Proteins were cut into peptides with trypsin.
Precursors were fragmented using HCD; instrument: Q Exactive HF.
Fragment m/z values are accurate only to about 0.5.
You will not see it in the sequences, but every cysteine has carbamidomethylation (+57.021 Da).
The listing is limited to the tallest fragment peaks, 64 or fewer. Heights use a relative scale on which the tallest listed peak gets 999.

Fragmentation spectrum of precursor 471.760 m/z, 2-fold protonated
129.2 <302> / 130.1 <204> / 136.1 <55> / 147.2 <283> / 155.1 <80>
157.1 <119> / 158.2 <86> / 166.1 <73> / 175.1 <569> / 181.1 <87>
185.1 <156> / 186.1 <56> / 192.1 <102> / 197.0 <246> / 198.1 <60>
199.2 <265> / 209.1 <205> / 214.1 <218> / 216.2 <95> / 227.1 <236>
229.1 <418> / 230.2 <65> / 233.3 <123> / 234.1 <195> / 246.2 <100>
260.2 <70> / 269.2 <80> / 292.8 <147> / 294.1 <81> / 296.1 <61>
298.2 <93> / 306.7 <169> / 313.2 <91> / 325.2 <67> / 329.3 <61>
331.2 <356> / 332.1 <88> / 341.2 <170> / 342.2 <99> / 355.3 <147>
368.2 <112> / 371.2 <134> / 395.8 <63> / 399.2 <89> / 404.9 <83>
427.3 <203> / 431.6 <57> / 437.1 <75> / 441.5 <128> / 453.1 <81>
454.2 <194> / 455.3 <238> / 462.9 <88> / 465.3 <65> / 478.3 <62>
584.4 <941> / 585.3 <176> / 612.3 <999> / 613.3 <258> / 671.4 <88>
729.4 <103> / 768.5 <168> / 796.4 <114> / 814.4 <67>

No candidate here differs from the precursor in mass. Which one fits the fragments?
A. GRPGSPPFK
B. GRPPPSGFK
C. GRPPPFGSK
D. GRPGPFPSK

D fits best. Count of matched b and y ions: 9 for A, 6 for B, 6 for C and 14 for D.

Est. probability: 99%
Fragment ions: 129.2 is y1-H2O | 147.2 is y1 | 197.0 is b2-NH3 | 214.1 is b2 | 216.2 is y2-H2O | 234.1 is y2 | 294.1 is b3-NH3 | 313.2 is y3-H2O | 331.2 is y3 | 368.2 is b4 | 462.9 is parent-H2O^2 | 465.3 is b5 | 478.3 is y4 | 612.3 is b6 | 613.3 is b6 M+1 | 729.4 is y7 | 796.4 is b8